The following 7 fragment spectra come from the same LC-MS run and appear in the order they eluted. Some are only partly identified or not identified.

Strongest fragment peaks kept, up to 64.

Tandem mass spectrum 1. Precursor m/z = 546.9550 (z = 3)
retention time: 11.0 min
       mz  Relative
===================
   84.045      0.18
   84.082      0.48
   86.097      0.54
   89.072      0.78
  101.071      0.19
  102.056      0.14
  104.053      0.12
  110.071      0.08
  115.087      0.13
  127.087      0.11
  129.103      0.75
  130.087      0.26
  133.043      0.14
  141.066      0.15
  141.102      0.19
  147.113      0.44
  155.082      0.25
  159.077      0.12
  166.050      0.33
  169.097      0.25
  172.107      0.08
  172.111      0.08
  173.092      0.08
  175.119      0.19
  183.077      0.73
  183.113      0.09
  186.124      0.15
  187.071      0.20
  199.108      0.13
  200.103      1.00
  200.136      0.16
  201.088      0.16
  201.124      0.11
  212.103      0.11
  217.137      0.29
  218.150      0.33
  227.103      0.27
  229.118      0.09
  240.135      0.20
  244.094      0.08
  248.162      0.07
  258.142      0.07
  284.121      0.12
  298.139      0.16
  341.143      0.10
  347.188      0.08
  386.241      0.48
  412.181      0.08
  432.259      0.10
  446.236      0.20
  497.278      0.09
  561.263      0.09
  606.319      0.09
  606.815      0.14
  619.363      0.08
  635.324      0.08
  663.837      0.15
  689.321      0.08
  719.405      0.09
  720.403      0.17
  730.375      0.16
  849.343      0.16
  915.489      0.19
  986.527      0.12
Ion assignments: 84.045 = imm. E-H2O; 84.082 = imm. K-NH3; 86.097 = imm. L/I; 101.071 = imm. Q; 102.056 = imm. E; 129.103 = y(1)-H2O; 130.087 = y(1)-NH3; 147.113 = y(1); 172.107 = a(2); 183.077 = b(2)-NH3; 200.103 = b(2); 201.124 = y(2)-NH3; 212.103 = GGP internal; 218.150 = y(2); 240.135 = PAA internal; 298.139 = PEA internal; 341.143 = GGPE internal; 386.241 = y(4); 446.236 = b(10)-H2O²⁺; 497.278 = y(5)-NH3; 606.815 = y(12)²⁺; 635.324 = y(13)²⁺; 663.837 = y(14)²⁺; 730.375 = y(7); 915.489 = y(9); 986.527 = y(10)
Proposed sequence: AQLGGPEAGKSEQPAAK (confident, 99%)
PTMs: none
Mass error: +3.6 ppm
Intensity explained: 56%

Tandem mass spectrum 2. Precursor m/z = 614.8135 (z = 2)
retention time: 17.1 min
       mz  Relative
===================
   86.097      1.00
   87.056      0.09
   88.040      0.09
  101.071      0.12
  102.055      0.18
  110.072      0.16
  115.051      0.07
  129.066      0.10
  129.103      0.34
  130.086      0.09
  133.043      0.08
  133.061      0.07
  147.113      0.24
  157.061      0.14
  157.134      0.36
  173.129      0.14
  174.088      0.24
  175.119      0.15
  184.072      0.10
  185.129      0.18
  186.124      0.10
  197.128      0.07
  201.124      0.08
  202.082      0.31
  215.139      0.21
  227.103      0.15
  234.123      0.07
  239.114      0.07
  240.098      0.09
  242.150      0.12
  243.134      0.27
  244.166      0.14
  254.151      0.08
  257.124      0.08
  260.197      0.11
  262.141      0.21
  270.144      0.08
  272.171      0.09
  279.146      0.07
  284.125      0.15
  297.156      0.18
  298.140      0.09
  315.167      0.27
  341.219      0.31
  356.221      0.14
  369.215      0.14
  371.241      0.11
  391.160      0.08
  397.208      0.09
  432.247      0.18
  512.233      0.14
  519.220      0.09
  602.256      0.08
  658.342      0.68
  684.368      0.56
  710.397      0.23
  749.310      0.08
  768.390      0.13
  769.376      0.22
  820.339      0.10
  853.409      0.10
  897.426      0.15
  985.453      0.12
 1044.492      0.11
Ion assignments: 86.097 = imm. L/I; 87.056 = a(1); 88.040 = imm. D; 101.071 = imm. Q; 102.055 = imm. E; 129.103 = y(1)-H2O; 130.086 = y(1)-NH3; 147.113 = y(1); 174.088 = a(2); 184.072 = b(2)-H2O; 202.082 = b(2); 262.141 = y(2); 284.125 = PEG internal; 297.156 = b(3)-H2O; 298.140 = b(3)-NH3; 315.167 = b(3); 397.208 = PEGI internal; 432.247 = y(4); 512.233 = PEGID internal; 658.342 = y(6); 768.390 = y(7)-H2O; 769.376 = y(7)-NH3; 897.426 = y(8)-NH3
Proposed sequence: NSLQQPEGIDK (confident, 99%)
PTMs: none
Mass error: +2.4 ppm
Intensity explained: 49%

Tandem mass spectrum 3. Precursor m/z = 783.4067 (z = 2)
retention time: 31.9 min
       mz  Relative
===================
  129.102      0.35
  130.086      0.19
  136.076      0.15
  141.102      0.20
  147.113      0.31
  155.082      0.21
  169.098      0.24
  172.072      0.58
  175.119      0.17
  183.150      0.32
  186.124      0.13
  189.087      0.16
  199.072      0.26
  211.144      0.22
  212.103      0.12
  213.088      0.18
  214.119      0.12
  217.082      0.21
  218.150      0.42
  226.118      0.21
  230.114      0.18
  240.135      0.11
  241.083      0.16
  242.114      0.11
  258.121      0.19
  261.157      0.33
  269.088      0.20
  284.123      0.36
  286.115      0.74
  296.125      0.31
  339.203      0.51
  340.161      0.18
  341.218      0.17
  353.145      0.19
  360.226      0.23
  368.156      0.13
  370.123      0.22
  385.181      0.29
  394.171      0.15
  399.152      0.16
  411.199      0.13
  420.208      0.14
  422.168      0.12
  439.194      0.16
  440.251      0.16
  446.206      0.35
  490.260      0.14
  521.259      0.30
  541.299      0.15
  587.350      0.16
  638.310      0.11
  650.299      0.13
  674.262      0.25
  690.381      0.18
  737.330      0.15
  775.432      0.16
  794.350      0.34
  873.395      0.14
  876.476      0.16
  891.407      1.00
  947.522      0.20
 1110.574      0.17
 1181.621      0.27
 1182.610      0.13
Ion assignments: 129.102 = y(1)-H2O; 130.086 = y(1)-NH3; 136.076 = imm. Y; 147.113 = y(1); 172.072 = b(2); 258.121 = a(3); 261.157 = y(2); 269.088 = b(3)-NH3; 286.115 = b(3); 360.226 = y(3); 368.156 = b(4)-NH3; 385.181 = b(4); 439.194 = b(5)-NH3; 587.350 = y(6); 775.432 = y(8); 876.476 = y(9); 947.522 = y(10); 1110.574 = y(11); 1181.621 = y(12)
Proposed sequence: NGNVAYATSTGGIVNK (confident, 99%)
PTMs: none
Mass error: +9.1 ppm
Intensity explained: 33%
Another precursor seems to contribute: ESPLQTPADDGSEEPGSETSDAK (3+, m/z 783.01): 217.082 = b(2); 218.150 = y(2); 420.208 = y(4); 521.259 = y(5); 650.299 = y(6); 737.330 = y(7); 794.350 = y(8); 891.407 = y(9)

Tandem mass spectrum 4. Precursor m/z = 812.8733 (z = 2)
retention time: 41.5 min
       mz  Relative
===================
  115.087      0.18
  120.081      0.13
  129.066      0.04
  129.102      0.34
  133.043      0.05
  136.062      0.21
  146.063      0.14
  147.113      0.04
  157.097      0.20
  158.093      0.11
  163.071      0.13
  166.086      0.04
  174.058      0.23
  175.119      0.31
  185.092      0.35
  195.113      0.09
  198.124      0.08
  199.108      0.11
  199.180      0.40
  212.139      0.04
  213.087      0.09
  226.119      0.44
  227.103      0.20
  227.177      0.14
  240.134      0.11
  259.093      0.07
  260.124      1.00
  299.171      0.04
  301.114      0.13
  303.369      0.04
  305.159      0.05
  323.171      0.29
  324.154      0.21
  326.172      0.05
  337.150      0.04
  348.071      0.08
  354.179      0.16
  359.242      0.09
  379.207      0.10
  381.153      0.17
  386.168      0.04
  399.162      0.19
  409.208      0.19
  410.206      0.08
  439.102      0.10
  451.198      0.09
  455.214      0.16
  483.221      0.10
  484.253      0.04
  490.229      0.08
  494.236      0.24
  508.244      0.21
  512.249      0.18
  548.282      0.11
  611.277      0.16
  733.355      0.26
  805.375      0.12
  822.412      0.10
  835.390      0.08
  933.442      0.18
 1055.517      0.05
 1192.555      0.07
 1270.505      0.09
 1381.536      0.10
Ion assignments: 120.081 = imm. F; 166.086 = y(1); 199.180 = a(2); 227.177 = b(2); 409.208 = y(3); 1270.505 = y(11); 1381.536 = y(12)-NH3
Proposed sequence: ILQGDQTSDEEKDF (fairly confident, 90%)
PTMs: none
Mass error: +3.5 ppm
Intensity explained: 11%

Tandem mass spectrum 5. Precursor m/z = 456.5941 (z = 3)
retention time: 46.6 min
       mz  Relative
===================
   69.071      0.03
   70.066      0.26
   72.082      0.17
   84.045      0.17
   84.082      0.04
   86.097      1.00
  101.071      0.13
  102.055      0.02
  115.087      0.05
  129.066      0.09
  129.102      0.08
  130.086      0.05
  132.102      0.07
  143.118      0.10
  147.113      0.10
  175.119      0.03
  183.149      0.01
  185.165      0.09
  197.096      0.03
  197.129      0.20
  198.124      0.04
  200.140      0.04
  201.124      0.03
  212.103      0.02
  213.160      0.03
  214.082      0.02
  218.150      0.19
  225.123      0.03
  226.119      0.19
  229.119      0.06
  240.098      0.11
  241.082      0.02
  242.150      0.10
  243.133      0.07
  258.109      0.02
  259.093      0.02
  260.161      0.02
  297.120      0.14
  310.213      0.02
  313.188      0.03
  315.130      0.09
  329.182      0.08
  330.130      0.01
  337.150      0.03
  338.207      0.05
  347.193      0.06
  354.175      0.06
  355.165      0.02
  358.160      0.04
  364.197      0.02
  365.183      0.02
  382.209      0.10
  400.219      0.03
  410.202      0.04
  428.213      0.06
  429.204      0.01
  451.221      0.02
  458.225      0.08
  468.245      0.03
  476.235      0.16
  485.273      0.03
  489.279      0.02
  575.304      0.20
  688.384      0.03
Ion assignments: 70.066 = imm. P; 72.082 = imm. V; 84.045 = imm. Q-NH3; 86.097 = imm. L/I; 101.071 = imm. Q; 175.119 = y(1); 225.123 = b(2)-NH3; 242.150 = b(2); 310.213 = VPL internal; 313.188 = b(3); 365.183 = y(7)-NH3²⁺
Proposed sequence: IQAVPLADSQAVR (doubtful, 35%)

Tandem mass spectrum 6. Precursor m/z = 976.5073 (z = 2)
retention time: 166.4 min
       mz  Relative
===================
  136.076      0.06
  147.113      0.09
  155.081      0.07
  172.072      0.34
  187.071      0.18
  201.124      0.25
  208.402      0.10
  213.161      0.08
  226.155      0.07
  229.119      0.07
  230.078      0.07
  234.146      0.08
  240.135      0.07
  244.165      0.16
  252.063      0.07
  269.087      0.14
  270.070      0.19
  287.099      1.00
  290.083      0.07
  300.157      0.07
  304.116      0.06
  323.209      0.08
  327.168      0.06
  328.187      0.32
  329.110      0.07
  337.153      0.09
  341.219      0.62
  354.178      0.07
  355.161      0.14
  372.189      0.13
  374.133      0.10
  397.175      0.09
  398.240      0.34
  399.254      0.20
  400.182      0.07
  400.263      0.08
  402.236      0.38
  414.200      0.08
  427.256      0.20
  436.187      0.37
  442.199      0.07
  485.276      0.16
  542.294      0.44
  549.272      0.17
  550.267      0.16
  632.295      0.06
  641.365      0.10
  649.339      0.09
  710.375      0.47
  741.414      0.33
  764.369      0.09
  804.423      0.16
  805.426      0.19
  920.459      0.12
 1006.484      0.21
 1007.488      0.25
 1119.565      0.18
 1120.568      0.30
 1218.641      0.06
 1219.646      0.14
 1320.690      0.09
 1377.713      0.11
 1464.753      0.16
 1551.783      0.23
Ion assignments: 147.113 = y(1); 201.124 = a(2); 229.119 = b(2); 234.146 = y(2); 397.175 = b(4)-H2O; 402.236 = y(4); 741.414 = y(7)
Proposed sequence: EVGELQAQTAALPLEPASK (fairly confident, 90%)
PTMs: none
Mass error: -13.4 ppm
Intensity explained: 12%

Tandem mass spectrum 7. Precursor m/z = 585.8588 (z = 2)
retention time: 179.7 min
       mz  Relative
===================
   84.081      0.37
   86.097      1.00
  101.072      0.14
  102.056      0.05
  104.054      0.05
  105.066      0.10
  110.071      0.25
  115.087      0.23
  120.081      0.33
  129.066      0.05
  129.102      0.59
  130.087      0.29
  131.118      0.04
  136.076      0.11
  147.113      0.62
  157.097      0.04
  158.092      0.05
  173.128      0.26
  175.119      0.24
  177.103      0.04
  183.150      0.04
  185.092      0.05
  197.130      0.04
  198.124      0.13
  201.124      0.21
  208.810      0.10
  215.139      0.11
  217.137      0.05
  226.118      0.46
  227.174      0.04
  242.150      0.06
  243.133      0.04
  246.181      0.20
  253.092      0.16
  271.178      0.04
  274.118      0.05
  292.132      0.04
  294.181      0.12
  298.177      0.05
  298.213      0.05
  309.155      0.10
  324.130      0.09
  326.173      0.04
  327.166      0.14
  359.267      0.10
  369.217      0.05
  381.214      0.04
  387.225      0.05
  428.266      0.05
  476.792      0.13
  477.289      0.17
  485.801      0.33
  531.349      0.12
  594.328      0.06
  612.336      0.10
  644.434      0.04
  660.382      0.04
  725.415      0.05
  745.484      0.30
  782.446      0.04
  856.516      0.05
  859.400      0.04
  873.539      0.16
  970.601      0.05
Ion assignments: 84.081 = imm. K-NH3; 86.097 = imm. L/I; 101.072 = imm. Q; 129.102 = y(1)-H2O; 130.087 = y(1)-NH3; 147.113 = y(1); 157.097 = SP-CO internal; 173.128 = a(2); 185.092 = SP internal; 197.130 = TL-H2O internal; 198.124 = PQ-CO internal; 201.124 = b(2); 215.139 = TL internal; 226.118 = PQ internal; 246.181 = y(2); 298.177 = b(3); 309.155 = PQT-H2O internal; 327.166 = PQT internal; 359.267 = y(3); 387.225 = TLTA internal; 428.266 = y(8)-H2O²⁺; 476.792 = y(9)-H2O²⁺; 477.289 = y(9)-NH3²⁺; 485.801 = y(9)²⁺; 531.349 = y(5); 612.336 = PQTLTA internal; 644.434 = y(6); 745.484 = y(7); 856.516 = y(8)-NH3; 873.539 = y(8); 970.601 = y(9)
Proposed sequence: LSPQTLTAIVK (confident, 99%)
PTMs: none
Mass error: +0.9 ppm
Intensity explained: 70%

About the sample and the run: Origin (species): Felis catus. Sample details: material: brain tissue; health: healthy. The enzyme used for digestion was trypsin. MS2 spectra: HCD, acquired on Q Exactive HF.